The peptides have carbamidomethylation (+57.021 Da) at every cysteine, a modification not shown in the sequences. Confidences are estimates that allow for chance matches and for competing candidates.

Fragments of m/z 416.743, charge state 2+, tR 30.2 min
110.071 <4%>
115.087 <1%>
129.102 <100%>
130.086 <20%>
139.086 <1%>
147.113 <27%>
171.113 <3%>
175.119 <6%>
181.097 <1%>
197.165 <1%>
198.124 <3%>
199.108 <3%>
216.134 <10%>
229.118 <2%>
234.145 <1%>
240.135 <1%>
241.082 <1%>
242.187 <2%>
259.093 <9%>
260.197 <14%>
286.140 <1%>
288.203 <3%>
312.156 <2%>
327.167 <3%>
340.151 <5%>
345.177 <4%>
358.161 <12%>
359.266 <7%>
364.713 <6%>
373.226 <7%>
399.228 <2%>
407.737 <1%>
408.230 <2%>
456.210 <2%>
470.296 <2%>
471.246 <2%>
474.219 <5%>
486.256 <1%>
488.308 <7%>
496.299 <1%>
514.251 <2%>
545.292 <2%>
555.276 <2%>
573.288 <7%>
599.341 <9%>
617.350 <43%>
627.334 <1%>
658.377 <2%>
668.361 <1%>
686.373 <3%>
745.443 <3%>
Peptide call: SKEEVLK, probability 90%
Explained intensity: 91%
Bonds covered: 6 of 6
Order taken from the database: none
Identified fragments: y1 at 147.113 | y2 at 260.197 | y3 at 359.266 | y4 at 488.308 | y5 at 617.350 | y6 at 745.443 | y6(2+) at 373.226 | b2 at 216.134 | b3 at 345.177 | b4 at 474.219 | b5 at 573.288 | b6 at 686.373 | y1-H2O at 129.102 | y1-NH3 at 130.086 | y2-H2O at 242.187 | y4-H2O at 470.296 | y5-H2O at 599.341 | y6-NH3(2+) at 364.713 | b2-H2O at 198.124 | b2-NH3 at 199.108 | b3-H2O at 327.167 | b4-H2O at 456.210 | b5-H2O at 555.276 | b6-H2O at 668.361 | a5 at 545.292 | a6 at 658.377 | precursor-H2O(2+) at 407.737 | precursor-NH3(2+) at 408.230 | int(EV) at 229.118 | int(EE-H2O) at 241.082 | int(EE) at 259.093 | int(EEV-H2O) at 340.151 | int(EEV) at 358.161 | int(EEVL) at 471.246 | int(KEEV) at 486.256

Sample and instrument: Digestion enzyme: trypsin. Spectra from Orbitrap Exploris 480, fragmentation method HCD.